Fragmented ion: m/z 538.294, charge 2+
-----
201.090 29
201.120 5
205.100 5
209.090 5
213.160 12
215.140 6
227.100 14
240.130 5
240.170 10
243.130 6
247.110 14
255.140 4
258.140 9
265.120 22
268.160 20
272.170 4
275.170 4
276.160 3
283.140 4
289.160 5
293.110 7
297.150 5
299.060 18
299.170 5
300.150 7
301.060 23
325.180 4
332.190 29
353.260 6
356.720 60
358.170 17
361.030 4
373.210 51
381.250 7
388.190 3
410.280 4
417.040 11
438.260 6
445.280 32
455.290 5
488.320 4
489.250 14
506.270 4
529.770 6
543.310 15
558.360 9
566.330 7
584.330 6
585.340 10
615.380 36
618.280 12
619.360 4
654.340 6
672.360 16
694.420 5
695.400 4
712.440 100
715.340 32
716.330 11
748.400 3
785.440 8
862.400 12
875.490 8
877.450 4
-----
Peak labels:
- b2, 201.090
- y2-NH3, 258.140
- y2, 275.170
- int(LGQ), 299.170
- y3, 332.190
- y7(2+), 356.720
- int(PGIL), 381.250
- y8(2+), 438.260
- y4, 445.280
- precursor-NH3(2+), 529.770
- y5, 558.360
- int(PGILGQ), 566.330
- y6, 615.380
- y7-NH3, 695.400
- y7, 712.440
- y8, 875.490
Candidates:
1. EAYPGILGQK (0.99)
Mods: none | Formula: C49H78N12O15 | Monoisotopic mass: 1074.5710 Da | Intensity explained: 43% | Backbone bonds with an ion: 7 of 9 | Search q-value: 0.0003 | Protein match: Peroxisomal acyl-coenzyme A oxidase 3 (Acox3, Q63448) | Organism: Rattus norvegicus | Termini: one end was not made by the enzyme | Order not shown by the fragments: E1-A2, Q9-K10

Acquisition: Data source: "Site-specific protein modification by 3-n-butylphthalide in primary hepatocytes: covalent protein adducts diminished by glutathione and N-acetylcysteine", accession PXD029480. Derived from Rattus norvegicus. The protein sample was treated with trypsin for digestion. Instrument used: Q Exactive HF-X.